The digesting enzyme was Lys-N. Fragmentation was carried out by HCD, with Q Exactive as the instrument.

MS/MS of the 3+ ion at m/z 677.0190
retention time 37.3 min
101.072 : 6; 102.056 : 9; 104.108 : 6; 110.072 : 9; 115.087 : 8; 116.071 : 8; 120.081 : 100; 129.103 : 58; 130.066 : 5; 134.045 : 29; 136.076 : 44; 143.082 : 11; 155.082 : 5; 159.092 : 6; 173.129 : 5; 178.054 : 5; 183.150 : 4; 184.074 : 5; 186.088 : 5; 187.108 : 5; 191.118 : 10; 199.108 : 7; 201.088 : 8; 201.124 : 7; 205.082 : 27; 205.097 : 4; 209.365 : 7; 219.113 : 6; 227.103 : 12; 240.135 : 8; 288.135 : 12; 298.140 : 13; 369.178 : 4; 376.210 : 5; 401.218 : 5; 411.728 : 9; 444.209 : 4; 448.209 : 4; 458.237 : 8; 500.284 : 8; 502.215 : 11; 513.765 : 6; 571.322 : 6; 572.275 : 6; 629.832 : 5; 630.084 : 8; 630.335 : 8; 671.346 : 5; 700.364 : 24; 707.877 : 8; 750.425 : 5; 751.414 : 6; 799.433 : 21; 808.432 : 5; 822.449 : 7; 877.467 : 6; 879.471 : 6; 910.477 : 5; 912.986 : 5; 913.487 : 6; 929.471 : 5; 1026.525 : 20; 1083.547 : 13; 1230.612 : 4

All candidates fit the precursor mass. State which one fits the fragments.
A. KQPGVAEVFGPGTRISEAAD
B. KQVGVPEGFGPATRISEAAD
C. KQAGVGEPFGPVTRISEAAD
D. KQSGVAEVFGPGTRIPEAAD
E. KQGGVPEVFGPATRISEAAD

Option: D; peptide: KQSGVAEVFGPGTRIPEAAD.

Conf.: 0.99
Labelled peaks: {"y1": 134.045, "y2": 205.082, "y5": 502.215, "y9": 929.471, "y10": 1026.525, "y10^2+": 513.765, "y11": 1083.547, "y12": 1230.612, "b4": 401.218, "b5": 500.284, "b6": 571.322, "b7": 700.364, "b8": 799.433, "b13^2+": 629.832, "b14^2+": 707.877, "b17^2+": 877.467, "b18^2+": 912.986, "b2-NH3": 240.135, "prec-NH3^3+": 671.346, "internal AA-CO": 115.087, "internal AA": 143.082, "internal GP": 155.082, "internal PE-CO": 199.108, "internal AE": 201.088, "internal FG": 205.097, "internal PE": 227.103, "internal PEA": 298.140, "internal PEAA": 369.178, "imm. Q": 101.072, "imm. E": 102.056, "imm. F": 120.081, "b18^2+ 13C": 913.487}